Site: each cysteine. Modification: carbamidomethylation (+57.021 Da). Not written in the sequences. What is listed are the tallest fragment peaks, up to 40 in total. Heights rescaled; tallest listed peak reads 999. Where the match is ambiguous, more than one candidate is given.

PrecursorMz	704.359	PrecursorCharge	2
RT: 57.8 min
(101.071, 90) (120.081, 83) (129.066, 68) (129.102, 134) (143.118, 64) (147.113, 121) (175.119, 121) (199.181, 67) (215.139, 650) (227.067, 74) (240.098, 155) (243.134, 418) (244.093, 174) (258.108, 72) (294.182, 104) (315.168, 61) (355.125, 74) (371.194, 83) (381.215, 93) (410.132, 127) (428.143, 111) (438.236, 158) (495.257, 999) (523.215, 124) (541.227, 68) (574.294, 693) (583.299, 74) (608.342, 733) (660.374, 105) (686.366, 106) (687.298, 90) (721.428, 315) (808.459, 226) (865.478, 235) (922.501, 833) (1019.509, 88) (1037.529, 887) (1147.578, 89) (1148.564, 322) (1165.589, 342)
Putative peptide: LEQN[+0.9840]GGSIIGGSFK, near certain, 99%
Elemental formula: C61H98N16O22; Theoretical neutral mass: 1406.7042 Da; Cleavages seen: 12 of 13; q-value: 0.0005; Measured neutral mass: 1406.703 Da; Residues whose order the peaks leave open: L1-E2
Explained peaks: imm Q (101.07), imm F (120.08), y_1-H2O+ (129.10), y_1+ (147.11), a_2+ (215.14), internal-EQ-H2O (240.10), b_2+ (243.13), internal-QN[+0.9840] (244.09), internal-EQ (258.11), y_2+ (294.18), internal-GGSI (315.17), b_3+ (371.19), y_3+ (381.22), y_4+ (438.24), y_5+ (495.26), y_12-H2O++ (574.29), y_12++ (583.30), y_6+ (608.34), b_7+ (687.30), y_7+ (721.43), y_8+ (808.46), y_9+ (865.48), y_10+ (922.50), y_11-H2O+ (1019.51), y_11+ (1037.53), y_12-H2O+ (1147.58), y_12-NH3+ (1148.56), y_12+ (1165.59)

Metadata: In terms of species, the sample is from Lathyrus oleraceus. Recorded for this sample: material: chloroplast membrane fraction; extract: sucrose gradient membrane fraction, in-gel tryptic digest. Digestion was done with trypsin. Measured on Orbitrap Eclipse.